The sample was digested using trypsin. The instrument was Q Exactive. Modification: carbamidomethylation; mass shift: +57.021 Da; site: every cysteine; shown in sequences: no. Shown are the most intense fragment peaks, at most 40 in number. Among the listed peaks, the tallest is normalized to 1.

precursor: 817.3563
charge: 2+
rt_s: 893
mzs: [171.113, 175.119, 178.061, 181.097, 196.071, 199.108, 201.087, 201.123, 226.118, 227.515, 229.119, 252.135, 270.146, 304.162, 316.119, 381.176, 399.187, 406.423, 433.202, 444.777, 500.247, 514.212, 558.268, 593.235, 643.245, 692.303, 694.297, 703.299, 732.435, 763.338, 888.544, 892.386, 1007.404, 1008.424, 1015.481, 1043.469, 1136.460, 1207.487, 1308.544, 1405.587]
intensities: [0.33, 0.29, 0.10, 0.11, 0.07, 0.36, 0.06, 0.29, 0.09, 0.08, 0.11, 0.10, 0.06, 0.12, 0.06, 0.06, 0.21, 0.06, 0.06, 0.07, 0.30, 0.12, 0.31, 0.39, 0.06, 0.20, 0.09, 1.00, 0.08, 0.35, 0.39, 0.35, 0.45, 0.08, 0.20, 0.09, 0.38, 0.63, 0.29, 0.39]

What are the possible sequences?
{"VEPTAEDEAVCEER": "high"}

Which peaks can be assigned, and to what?
m/z 171.113: internal-AV
m/z 175.119: y1
m/z 181.097: internal-PT-H2O
m/z 199.108: internal-PT
m/z 201.087: internal-AE
m/z 201.123: a2
m/z 229.119: b2
m/z 252.135: internal-PTA-H2O
m/z 270.146: internal-PTA
m/z 304.162: y2
m/z 399.187: internal-EPTA
m/z 433.202: y3
m/z 514.212: internal-PTAED
m/z 593.235: y4
m/z 692.303: y5
m/z 694.297: y12-H2O²⁺
m/z 703.299: y12²⁺
m/z 763.338: y6
m/z 892.386: y7
m/z 1007.404: y8
m/z 1136.460: y9
m/z 1207.487: y10
m/z 1308.544: y11
m/z 1405.587: y12